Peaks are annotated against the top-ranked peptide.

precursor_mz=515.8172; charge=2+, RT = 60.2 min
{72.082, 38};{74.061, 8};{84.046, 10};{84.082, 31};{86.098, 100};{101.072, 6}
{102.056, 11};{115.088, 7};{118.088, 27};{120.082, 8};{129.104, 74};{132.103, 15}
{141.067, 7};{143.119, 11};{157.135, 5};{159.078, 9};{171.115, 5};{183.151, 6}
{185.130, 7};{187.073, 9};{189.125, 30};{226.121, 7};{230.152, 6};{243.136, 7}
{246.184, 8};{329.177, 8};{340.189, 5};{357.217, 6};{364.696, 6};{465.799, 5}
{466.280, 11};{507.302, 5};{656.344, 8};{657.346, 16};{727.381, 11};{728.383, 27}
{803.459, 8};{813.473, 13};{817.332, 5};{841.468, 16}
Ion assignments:
* 118.088 = y1
* 246.184 = y2
* 803.459 = y7
* 507.302 = parent-NH3++
* 72.082 = Imm-V
* 74.061 = Imm-T
* 84.082 = Imm-K-NH3
* 86.098 = Imm-L/I
Sequence: KVLDDLTKV
Confidence: weak, 55%
Other contenders: KVLVEDTKV (very weak, 35%)

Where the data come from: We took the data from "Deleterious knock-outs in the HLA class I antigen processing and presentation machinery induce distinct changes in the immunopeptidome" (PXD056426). The sample was sourced from Homo sapiens. The sample: strain: HAP1; material: cultured cells; extract: HLA class I immunopeptides (W6/32 immunoprecipitation). Digestion enzyme: none used. MS instrument: Q Exactive HF | fragmentation: HCD.